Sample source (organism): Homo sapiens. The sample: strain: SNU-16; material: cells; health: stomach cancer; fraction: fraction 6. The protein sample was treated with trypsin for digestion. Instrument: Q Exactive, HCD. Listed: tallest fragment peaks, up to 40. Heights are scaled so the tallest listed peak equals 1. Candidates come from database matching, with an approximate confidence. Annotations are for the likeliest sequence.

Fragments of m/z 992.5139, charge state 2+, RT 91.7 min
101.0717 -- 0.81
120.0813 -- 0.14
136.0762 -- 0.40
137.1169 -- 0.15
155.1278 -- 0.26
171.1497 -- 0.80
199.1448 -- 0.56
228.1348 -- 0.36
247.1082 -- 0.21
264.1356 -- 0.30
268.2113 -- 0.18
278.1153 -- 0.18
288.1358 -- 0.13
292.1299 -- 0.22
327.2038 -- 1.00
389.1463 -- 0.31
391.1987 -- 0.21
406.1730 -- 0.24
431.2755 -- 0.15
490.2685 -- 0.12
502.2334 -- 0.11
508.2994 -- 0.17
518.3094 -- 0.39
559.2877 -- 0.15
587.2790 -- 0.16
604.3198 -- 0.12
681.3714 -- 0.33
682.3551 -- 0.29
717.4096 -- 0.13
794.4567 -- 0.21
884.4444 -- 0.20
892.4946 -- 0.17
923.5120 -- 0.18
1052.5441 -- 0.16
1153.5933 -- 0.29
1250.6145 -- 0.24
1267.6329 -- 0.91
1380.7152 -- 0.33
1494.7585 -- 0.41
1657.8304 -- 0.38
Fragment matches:
- 155.1278: y1 +K(+8)
- 268.2113: y2 +L
- 431.2755: y3 +Y
- 518.3094: y4 +S
- 681.3714: y5 +Y
- 794.4567: y6 +L
- 1052.5441: y8 +EE
- 1153.5933: y9 +T
- 1267.6329: y10 +N
- 1380.7152: y11 +I
- 1494.7585: y12 +N
- 1657.8304: y13 +Y
- 199.1448: b2 +VV
- 327.2038: b3 +Q
- 490.2685: b4 +Y
- 137.1169: y1-H2O
- 1250.6145: y10-NH3
- 682.3551: y11-NH3(2+)
- 884.4444: y14-H2O(2+)
- 587.2790: b5-NH3
- 171.1497: a2
- 228.1348: internal VQ
- 264.1356: internal QY-CO
- 278.1153: internal YN
- 292.1299: internal QY
- 391.1987: internal VQY
- 406.1730: internal QYN
- 101.0717: imm(Q)
- 136.0762: imm(Y)
Candidate peptides:
- VVQYNINTEELYSYLK(+8)	0.99
Chemical formula: C85[13C]6H138N18[15N]2O29
Theoretical neutral mass: 1983.0081 Da
Precursor mass error: +2.6 ppm
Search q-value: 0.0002
Observed mass: 1983.013 Da
Order not fixed by the main ion series: none